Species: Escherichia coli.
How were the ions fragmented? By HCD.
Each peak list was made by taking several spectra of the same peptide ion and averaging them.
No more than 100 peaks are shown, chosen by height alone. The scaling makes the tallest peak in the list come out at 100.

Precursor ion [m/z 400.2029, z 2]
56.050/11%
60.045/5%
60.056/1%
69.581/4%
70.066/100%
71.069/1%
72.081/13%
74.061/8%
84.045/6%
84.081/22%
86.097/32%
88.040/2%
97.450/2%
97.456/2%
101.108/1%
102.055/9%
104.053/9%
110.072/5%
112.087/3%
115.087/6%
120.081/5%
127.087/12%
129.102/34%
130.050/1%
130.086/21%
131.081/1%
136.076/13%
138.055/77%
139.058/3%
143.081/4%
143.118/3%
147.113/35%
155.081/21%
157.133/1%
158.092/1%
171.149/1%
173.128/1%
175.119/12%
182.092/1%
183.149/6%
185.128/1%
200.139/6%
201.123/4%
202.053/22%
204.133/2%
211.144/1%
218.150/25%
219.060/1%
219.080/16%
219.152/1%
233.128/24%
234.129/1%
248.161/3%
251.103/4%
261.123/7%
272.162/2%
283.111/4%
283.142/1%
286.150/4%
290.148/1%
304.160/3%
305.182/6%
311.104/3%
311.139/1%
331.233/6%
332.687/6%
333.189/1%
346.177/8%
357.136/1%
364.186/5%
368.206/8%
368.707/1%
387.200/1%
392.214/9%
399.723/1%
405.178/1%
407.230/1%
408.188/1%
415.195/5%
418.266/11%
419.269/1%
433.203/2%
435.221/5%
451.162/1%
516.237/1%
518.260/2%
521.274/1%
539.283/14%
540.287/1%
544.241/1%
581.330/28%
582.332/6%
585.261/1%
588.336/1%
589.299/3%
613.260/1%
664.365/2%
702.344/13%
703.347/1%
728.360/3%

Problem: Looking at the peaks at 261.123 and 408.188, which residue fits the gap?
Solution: Taking the difference yields 147.065, in agreement with phenylalanine (F), residue mass 147.068.

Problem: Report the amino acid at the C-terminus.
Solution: Lysine, symbol K.

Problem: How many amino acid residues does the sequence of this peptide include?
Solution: Peptide length = 7 residues.

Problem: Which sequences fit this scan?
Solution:
1. PYFSGTK, secure

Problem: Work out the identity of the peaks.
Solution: 60.045 -> imm. S, 70.066 -> imm. P, 71.069 -> imm. P isotope, 74.061 -> imm. T, 84.081 -> imm. K-17, 101.108 -> imm. K, 120.081 -> imm. F, 129.102 -> y1-18, 130.086 -> y1-17, 136.076 -> imm. Y, 147.113 -> y1, 233.128 -> a2, 234.129 -> a2 isotope, 248.161 -> y2, 261.123 -> b2, 305.182 -> y3, 392.214 -> y4, 408.188 -> b3, 521.274 -> y5-18, 539.283 -> y5, 540.287 -> y5 isotope, 702.344 -> y6, 703.347 -> y6 isotope

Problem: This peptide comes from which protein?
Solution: Glycerol kinase (glpK, P0A6F3), residues 135 to 141.

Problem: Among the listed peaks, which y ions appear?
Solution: y1, y2, y3, y4, y5 and y6.

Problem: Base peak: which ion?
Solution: The ion at m/z 70.066 is imm. P, corresponding to the immonium ion of proline.

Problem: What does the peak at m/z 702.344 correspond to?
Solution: It is y6 at m/z 702.344: the last 6 residues (YFSGTK), charge 1+.